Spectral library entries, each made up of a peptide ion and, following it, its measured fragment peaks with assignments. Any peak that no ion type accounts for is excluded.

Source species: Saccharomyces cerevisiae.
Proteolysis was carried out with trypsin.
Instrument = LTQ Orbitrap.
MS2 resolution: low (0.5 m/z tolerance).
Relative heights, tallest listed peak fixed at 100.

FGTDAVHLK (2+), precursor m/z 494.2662
260.18 3 y2
383.32 18 y7-H2O++
392.23 6 y7++
397.27 5 y3
420.77 4 y8++
485.30 100 precursor-H2O++
567.41 6 y5
573.41 2 b6-H2O
682.44 6 y6
728.46 4 b7
783.61 8 y7
840.63 4 y8
Certainty: 99%

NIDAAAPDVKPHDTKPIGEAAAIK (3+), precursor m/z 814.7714
485.27 4 b5
556.39 8 b6
701.02 9 y21+++
723.49 2 b14++
724.54 9 y14++
739.41 16 y22+++
778.77 8 b15-H2O++ or b15-NH3++
787.51 14 b15++
838.06 17 y16++
850.49 3 b9-NH3
869.54 23 y9
944.43 100 y18++
979.81 41 y19++
1015.34 24 y20++
1050.86 17 y21++
1092.23 3 b22++
1098.61 7 y11
1099.53 10 y22-H2O++ or y22-NH3++
1108.38 58 y22++
1148.79 4 b23++
1344.69 3 b13
1345.80 3 b13 iso1
1447.83 4 y14
1448.89 3 y14 iso1
Certainty: 99%

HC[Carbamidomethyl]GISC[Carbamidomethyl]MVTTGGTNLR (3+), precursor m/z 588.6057
288.27 11 y2
402.27 16 y3
410.24 11 y8++
473.30 44 b8++
503.41 11 y4
523.84 23 b9++
560.45 47 y5
561.41 10 y5 iso1
565.37 75 b10-H2O++
574.12 100 b10++
599.43 27 y6-H2O
600.42 7 y6-H2O iso1
602.86 28 b11++
617.41 68 y6
618.53 7 y6 iso1
718.38 17 y7
738.98 26 b14++
795.47 11 b15++
819.42 23 y8
945.34 13 b8
1046.36 18 b9
1047.51 8 b9 iso1
Certainty: 99%

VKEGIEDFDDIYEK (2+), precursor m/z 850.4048
397.20 8 b4-NH3
509.35 10 b5-H2O
552.41 13 y4
628.41 14 a6
667.44 9 y5
771.44 15 b7
800.88 9 y13++
929.54 25 y7
1033.41 11 b9
1044.57 11 y8
1148.52 18 b10
1155.52 16 y9-H2O
1156.49 11 y9-H2O iso1
1173.57 100 y9
1174.56 28 y9 iso1
1261.60 13 b11
1343.58 15 y11
1472.58 22 y12
Certainty: 99%

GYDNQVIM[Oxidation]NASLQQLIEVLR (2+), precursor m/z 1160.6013
387.44 13 y3
516.48 69 y4
629.62 32 y5
742.55 24 y6
870.73 42 y7
998.72 84 y8
999.71 14 y8 iso1
1111.78 35 y9
1122.57 34 b10
1198.88 100 y10
1199.97 25 y10 iso1
1269.81 34 y11
1322.71 14 b12
1383.93 39 y12
1384.86 17 y12 iso1
1530.91 83 y13
1531.98 19 y13 iso1
1644.02 72 y14
1645.08 21 y14 iso1
1691.80 12 b15
1743.09 17 y15
1787.03 17 b16-H2O
1787.98 31 b16-NH3
1934.11 17 b17
Certainty: 99%